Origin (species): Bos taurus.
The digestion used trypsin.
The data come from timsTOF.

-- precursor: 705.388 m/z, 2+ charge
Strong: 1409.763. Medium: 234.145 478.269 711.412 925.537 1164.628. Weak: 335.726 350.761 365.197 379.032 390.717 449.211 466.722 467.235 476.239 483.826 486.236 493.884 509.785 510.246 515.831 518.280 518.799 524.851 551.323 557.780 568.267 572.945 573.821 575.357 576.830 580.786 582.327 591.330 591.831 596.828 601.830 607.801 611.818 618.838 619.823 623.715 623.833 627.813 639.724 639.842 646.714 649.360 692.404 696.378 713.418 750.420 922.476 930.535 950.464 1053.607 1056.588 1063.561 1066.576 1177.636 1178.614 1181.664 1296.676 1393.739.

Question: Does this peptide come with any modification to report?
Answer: No.

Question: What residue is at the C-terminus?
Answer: Lysine, K.

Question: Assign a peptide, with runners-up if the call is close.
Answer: LDQQTLHNLLSK
Match probability: 99%

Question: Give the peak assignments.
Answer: p = 1409.763 | y10-17 = 1164.628 | y6 = 711.412 | y2 = 234.145 | y8 = 925.537 | y10-18^2 = 582.327 | y11 = 1296.676 | b9 = 1063.561 | y11-18^2 = 639.842 | b8 = 950.464 | y10 = 1181.664 | y10^2 = 591.330 | y9 = 1053.607 | y9-17^2 = 518.799 | p-18^2 = 696.378 | b5-18 = 568.267 | b11-17^2 = 623.833 | a8 = 922.476